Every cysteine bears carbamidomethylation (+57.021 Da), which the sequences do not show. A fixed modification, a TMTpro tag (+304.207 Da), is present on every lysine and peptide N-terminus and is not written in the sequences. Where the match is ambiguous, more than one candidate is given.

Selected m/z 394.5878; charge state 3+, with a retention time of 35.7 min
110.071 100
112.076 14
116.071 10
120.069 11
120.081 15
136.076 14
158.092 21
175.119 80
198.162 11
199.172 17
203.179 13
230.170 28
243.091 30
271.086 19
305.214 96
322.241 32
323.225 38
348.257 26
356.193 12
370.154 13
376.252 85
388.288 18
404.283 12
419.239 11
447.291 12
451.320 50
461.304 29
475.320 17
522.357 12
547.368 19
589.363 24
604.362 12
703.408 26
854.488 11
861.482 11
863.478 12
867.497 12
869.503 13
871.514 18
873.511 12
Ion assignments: y1 (451.320), y2 (522.357), b1 (376.252), b2 (447.291), b4 (589.363), a1 (348.257), whole tag (305.214)
Proposed sequence: AAAAAAK
How sure: 0.98
Runners-up: none close
Molecular formula: C40[13C]14H94N10[15N]4O14
Mass error: -0.8 ppm
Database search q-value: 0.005
Residues whose order the peaks leave open: none

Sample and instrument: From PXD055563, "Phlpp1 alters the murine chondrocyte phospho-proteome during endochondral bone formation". Organism: Mus musculus. Sample conditions: material: chondrocytes; extract: total protein (unenriched); fraction: 08. Peptides were generated by digestion with trypsin. The spectra were recorded on Orbitrap Fusion Lumos.